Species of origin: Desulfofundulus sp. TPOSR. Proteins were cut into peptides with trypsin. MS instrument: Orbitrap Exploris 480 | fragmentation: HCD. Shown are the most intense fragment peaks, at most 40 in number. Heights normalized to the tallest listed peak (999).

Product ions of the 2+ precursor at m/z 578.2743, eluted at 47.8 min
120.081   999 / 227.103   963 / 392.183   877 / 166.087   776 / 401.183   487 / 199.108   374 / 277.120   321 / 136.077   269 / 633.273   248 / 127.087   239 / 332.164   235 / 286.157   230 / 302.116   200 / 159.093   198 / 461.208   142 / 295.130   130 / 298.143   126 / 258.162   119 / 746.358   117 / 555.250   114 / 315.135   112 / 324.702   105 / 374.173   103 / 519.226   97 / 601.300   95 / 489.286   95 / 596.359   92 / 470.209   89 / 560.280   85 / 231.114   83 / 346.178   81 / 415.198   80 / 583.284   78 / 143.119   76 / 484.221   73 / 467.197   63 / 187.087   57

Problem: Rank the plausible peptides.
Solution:
  VWDLSYPEF | 99%

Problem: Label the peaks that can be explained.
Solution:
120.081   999 [imm F] / 227.103   963 [int. PE] / 392.183   877 [y3] / 166.087   776 [y1] / 401.183   487 [b3] / 199.108   374 [int. PE-CO] / 277.120   321 [y2-H2O] / 136.077   269 [imm Y] / 633.273   248 [none] / 127.087   239 [none] / 332.164   235 [none] / 286.157   230 [b2] / 302.116   200 [int. WD] / 159.093   198 [imm W] / 461.208   142 [none] / 295.130   130 [y2] / 298.143   126 [none] / 258.162   119 [a2] / 746.358   117 [b6-H2O] / 555.250   114 [y4] / 315.135   112 [none] / 324.702   105 [none] / 374.173   103 [y3-H2O] / 519.226   97 [none] / 601.300   95 [b5] / 489.286   95 [none] / 596.359   92 [none] / 470.209   89 [none] / 560.280   85 [none] / 231.114   83 [none] / 346.178   81 [none] / 415.198   80 [int. WDL] / 583.284   78 [b5-H2O] / 143.119   76 [none] / 484.221   73 [none] / 467.197   63 [none] / 187.087   57 [none]

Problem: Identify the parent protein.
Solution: Putative adenylylsulfate reductase-associated electron transfer protein QmoB (SAMN02745219_03060, A0A1M6L585, Desulfofundulus thermosubterraneus), residues 517 to 525.

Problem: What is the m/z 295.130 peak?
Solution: The signal at m/z 295.130 is annotated y2: the last 2 residues (EF), charge 1+.

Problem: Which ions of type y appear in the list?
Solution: y1, y2, y3 and y4.

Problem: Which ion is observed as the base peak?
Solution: mz=120.081; ion=imm F; description=the immonium ion of phenylalanine